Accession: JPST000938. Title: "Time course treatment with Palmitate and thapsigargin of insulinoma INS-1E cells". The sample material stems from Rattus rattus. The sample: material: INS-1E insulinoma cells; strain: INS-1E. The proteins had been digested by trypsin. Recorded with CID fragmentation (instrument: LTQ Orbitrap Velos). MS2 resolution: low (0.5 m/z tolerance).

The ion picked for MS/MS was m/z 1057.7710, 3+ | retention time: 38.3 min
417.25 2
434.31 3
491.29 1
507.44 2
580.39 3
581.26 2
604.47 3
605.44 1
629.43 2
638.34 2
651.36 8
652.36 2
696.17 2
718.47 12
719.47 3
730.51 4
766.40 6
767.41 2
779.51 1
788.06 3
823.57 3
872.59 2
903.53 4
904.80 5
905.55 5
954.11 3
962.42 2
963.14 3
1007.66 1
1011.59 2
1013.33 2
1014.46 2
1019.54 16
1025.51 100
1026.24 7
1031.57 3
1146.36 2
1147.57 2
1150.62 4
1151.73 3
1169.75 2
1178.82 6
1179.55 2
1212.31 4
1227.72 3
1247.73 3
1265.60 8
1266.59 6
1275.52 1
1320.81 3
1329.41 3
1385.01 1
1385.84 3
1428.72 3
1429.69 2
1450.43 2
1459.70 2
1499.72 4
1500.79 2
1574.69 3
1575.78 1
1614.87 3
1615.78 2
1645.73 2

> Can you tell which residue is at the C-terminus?
R = arginine.

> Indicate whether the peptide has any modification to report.
Yes, the peptide has an iTRAQ 8-plex tag on the N-terminus and phosphorylation on S13.

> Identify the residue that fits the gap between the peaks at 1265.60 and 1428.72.
Difference 163.12, in line with tyrosine (Y) (residue mass 163.06).

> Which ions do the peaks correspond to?
y3 +LER 417.25; y4 +Y 580.39; y5 +A 651.36; y6 +D 766.40; y7 +H 903.53; y8 +Q 1031.57; y10 2+ +ED 638.34; y15 2+ 954.11; y16 2+ +D 1011.59; y20 2+ 1227.72; b1 +(itraq8)-E 434.31; b3 +GI 604.47; b4 +N 718.47; b6 +PG 872.59; b9 +YDD 1265.60; b10 +Y 1428.72; b11 +A 1499.72; b12 +D 1614.87; y12-H3PO4 1459.70; y12-H3PO4 2+ 730.51; y13-H3PO4 1574.69; y13-H3PO4 2+ 788.06; y14-H3PO4 1645.73; y14-H3PO4 2+ 823.57; y16-H3PO4 2+ 962.42; y23-H3PO4 2+ 1320.81; b19-H3PO4 2+ 1212.31; b21-H3PO4 2+ 1329.41; b22-H3PO4 2+ 1385.84; b23-H3PO4 2+ 1450.43; parent-H3PO4 3+ 1025.51; y4 13C 581.26; b3 13C 605.44; y5 13C 652.36; b4 13C 719.47; y6 13C 767.41; b9 13C 1266.59; b10 13C 1429.69; b11 13C 1500.79; y13-H3PO4 13C 1575.78; b12 13C 1615.78

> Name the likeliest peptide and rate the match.
(itraq8)-EGINPGYDDYADS(ph)DEDQHDAYLER
Match probability: 0.98

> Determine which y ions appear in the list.
y3, y4, y5, y6, y7, y8, y10, y15, y16 and y20.

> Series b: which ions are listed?
b1, b3, b4, b6, b9, b10, b11 and b12.